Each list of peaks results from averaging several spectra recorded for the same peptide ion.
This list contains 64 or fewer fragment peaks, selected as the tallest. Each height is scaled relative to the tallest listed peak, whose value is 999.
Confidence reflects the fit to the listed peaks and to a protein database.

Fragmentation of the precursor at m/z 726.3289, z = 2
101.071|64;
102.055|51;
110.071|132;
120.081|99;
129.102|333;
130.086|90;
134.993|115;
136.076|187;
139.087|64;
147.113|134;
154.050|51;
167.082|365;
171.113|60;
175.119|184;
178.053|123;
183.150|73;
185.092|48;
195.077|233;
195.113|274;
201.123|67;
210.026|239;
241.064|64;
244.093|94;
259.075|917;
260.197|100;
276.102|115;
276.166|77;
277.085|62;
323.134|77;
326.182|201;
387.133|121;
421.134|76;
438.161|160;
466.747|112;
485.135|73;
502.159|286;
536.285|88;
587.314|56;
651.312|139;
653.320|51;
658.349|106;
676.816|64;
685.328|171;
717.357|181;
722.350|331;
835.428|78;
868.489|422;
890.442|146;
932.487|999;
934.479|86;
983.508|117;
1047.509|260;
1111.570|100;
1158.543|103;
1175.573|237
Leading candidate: (+42.01)-SM(+15.99)QDPIADM(+15.99)LTR, probability 0.99
Calculated mass: 1450.6432 Da; Matched intensity: 55%; Cleavages seen: 9 of 11; Source protein: Small ribosomal subunit protein uS8 (rpsH, P0A7W7); Organism: Escherichia coli; Order not shown by the fragments: S1-M2, M9-L10
Matched peaks: 101.071 imm. Q | 102.055 a1 | 175.119 y1 | 244.093 internal QD | 259.075 b2-H2O | 276.102 internal M(+15.99)Q | 276.166 y2 | 277.085 b2 | 387.133 b3-H2O | 466.747 y8++ | 502.159 b4-H2O | 536.285 y4 | 587.314 y5-CH4SO | 651.312 y5 | 658.349 y6-CH4SO | 722.350 y6 | 835.428 y7 | 868.489 y8-CH4SO | 932.487 y8 | 983.508 y9-CH4SO | 1047.509 y9 | 1111.570 y10-CH4SO | 1158.543 y10-NH3 | 1175.573 y10

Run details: This one is from Escherichia coli. Fragmentation was carried out by HCD.